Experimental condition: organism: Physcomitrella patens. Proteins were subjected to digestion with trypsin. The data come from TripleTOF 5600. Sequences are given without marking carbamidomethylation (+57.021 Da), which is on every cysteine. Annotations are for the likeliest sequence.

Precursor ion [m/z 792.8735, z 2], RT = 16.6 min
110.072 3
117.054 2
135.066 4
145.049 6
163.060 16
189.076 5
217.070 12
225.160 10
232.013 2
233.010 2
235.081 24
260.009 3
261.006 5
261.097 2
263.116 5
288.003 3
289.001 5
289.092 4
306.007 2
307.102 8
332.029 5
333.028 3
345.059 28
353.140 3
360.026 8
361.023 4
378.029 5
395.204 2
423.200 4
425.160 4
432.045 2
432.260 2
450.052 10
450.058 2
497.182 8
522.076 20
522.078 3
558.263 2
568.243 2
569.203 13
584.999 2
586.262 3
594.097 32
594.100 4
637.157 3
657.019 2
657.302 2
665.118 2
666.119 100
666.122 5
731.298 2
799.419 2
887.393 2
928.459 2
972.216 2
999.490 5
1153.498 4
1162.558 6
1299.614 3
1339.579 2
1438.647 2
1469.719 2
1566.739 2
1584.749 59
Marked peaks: 1584.75 parent+; 1162.56 y9+; 999.49 y8+; 1153.50 b10+; 423.20 b4+; 586.26 b5+; 110.07 immonium H; 1299.61 y10+; 1469.72 y12+; 1438.65 b12+; 887.39 b8+; 657.30 b6+; 395.20 a4+; 1339.58 b11+; 799.42 y6+; 432.26 y3+; 928.46 y7+
ID: DGLHYAETHEWVK
Posterior probability: 90%
Modified residues: none
Formula: C72H101N19O22
Theoretical neutral mass: 1583.7369 Da
Intensity explained: 21%
Bonds covered: 10 of 12